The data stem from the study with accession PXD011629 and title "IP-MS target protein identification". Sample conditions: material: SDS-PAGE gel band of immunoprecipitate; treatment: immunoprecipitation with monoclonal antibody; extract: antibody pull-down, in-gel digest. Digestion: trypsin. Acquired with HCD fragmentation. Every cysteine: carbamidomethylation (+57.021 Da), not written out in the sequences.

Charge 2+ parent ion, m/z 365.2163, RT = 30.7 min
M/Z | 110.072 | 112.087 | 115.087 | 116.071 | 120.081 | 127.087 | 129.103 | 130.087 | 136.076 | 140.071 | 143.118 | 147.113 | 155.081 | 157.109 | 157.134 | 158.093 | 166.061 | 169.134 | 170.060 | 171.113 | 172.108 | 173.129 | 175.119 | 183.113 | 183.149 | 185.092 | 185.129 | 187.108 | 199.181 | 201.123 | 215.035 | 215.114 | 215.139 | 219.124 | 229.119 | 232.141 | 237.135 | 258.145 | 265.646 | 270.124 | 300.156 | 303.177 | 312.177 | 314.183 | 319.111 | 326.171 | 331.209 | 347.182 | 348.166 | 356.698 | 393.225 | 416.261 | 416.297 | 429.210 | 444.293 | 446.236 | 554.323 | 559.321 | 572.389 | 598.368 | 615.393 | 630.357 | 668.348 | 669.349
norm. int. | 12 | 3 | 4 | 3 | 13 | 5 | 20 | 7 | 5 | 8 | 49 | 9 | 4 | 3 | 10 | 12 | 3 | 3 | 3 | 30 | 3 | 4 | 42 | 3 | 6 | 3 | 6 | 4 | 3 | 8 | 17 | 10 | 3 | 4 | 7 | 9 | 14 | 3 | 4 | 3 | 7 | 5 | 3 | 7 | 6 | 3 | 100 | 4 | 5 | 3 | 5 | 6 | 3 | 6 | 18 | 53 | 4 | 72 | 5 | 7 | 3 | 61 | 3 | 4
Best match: VALDVGR
Est. probability: 0.99
Modifications: none
Molecular formula: C31H56N10O10
Theoretical neutral mass: 728.4181 Da
Precursor error: -0.1 ppm
Matched intensity: 66%
Backbone bonds with an ion: 6 of 6
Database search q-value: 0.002
Assignments: 175.119 = y1 +R | 232.141 = y2 +G | 331.209 = y3 +V | 446.236 = y4 +D | 559.321 = y5 +L | 630.357 = y6 +A | 171.113 = b2 +VA | 157.109 = y1-H2O | 158.093 = y1-NH3 | 215.114 = y2-NH3 | 314.183 = y3-NH3 | 429.210 = y4-NH3 | 143.118 = a2 | 157.134 = AL-CO internal | 185.129 = AL internal | 201.123 = LD-CO internal | 229.119 = LD internal | 300.156 = ALD internal | 112.087 = imm R-NH3